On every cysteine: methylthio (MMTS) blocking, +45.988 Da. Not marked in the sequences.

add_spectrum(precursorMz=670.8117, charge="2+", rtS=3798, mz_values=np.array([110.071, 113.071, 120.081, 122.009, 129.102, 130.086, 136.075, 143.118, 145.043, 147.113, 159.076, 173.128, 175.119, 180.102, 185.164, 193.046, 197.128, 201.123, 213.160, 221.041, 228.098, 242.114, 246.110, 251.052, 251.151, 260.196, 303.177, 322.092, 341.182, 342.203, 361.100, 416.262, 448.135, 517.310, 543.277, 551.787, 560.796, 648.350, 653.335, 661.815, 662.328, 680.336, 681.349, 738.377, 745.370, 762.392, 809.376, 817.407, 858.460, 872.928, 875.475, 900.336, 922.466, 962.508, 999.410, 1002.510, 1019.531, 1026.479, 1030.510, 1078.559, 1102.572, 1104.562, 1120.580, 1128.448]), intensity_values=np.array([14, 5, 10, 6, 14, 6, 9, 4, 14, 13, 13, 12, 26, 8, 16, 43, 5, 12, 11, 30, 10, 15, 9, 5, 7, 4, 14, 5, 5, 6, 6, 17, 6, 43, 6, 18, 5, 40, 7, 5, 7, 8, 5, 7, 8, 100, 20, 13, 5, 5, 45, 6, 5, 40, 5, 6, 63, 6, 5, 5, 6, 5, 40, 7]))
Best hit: ACTGSLNMTLQR 0.99
Modified residues: only the fixed ones
Formula: C52H93N17O18S3
Theoretical neutral mass: 1339.6047 Da
Share of listed intensity explained: 67%
Backbone bonds with an ion: 10 of 11
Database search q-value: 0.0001
Precursor neutral mass: 1339.609 Da
Stretches of unproven order: A1-C2
Identified fragments: 159.076 [internal TG], 173.128 [internal SL-CO], 175.119 [y1], 193.046 [a2], 201.123 [internal SL], 221.041 [b2], 228.098 [internal TGS-H2O], 246.110 [internal TGS], 251.052 [internal CT], 303.177 [y2], 322.092 [b3], 361.100 [b4-H2O], 416.262 [y3], 448.135 [b5-H2O], 517.310 [y4], 551.787 [y10-H2O++], 560.796 [y10++], 648.350 [y5], 745.370 [y6-NH3], 762.392 [y6], 875.475 [y7], 962.508 [y8], 1002.510 [y9-NH3], 1019.531 [y9], 1102.572 [y10-H2O], 1120.580 [y10]

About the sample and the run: The sample under study is from Rattus norvegicus. The study asks how a spontaneous nonsense mutation in the Tuft1 gene, found in the BXH6 recombinant inbred rat strain, affects glucose and lipid metabolism. Liver proteomes of four wild-type and four Tuft1 mutant BXH6 rats were compared by label-free DDA proteomics. The protein sample was treated with trypsin for digestion. The spectra come from Orbitrap Exploris 480, and fragmentation was by HCD.